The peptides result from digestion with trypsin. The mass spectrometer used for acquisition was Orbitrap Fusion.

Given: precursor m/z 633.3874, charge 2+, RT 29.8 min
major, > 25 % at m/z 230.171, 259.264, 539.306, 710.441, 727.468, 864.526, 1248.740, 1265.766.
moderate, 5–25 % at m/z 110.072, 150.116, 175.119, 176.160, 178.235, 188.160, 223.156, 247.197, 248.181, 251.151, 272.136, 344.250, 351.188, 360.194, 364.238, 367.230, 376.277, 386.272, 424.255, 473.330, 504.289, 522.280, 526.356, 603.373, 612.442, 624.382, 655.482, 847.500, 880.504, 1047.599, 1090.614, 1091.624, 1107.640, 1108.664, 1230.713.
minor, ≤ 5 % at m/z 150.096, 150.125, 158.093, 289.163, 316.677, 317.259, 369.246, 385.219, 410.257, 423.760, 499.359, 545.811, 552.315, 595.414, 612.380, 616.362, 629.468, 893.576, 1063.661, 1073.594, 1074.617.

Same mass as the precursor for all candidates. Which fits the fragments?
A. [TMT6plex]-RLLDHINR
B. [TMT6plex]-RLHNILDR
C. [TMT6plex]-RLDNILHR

Answer: A

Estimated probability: 99%
Annotation:
175.12 y(1)
289.16 y(2)
539.31 y(4)
880.50 y(7)
386.27 b(1)
499.36 b(2)
612.44 b(3)
727.47 b(4)
364.24 b(4) 2+
864.53 b(5)
158.09 y(1)-NH3
272.14 y(2)-NH3
385.22 y(3)-NH3
522.28 y(4)-NH3
595.41 b(3)-NH3
710.44 b(4)-NH3
847.50 b(5)-NH3
423.76 b(5)-H2O 2+
424.26 b(5)-NH3 2+
624.38 precursor-H2O 2+
1265.77 precursor
110.07 H immonium
230.17 cleaved tag